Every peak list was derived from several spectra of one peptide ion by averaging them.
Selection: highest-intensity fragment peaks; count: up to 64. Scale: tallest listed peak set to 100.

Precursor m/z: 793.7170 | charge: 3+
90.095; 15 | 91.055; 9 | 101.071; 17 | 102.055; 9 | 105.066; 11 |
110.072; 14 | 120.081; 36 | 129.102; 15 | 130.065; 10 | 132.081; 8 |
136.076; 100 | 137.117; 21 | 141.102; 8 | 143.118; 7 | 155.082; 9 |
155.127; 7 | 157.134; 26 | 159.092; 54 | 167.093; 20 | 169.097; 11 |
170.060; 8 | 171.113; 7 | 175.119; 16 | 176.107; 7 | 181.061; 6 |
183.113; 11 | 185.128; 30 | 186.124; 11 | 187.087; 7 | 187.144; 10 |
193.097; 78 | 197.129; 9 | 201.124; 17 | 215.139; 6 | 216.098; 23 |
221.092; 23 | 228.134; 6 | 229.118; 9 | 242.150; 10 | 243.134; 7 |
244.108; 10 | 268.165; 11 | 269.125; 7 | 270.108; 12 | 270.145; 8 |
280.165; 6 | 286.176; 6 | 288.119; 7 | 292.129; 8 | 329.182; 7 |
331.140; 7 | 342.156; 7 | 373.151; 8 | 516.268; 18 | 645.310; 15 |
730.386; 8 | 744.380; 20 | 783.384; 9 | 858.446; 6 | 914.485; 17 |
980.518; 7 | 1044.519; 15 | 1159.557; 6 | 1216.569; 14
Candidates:
- LATAWEGFTK(cm)GDWQNEVNVR	good, 90%
PTMs: carboxymethylation on K10 | Elemental formula: C106H155N29O34 | Organism: Escherichia coli | Residues whose order the peaks leave open: L1-A2, A4-K10, N15-V19
What each peak is: Imm-W at 159.092 | Imm-F at 120.081 | b2 at 185.128 | a2 at 157.134 | Imm-Q at 101.071 | y1 at 175.119 | y8 at 1044.519 | y10 at 1216.569 | b3-H2O at 268.165 | Imm-E at 102.055 | y6 at 730.386 | int(WEG) at 373.151 | y7 at 858.446 | b3 at 286.176 | y9 at 1159.557

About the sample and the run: Species of origin: Escherichia coli. Fragmentation: HCD.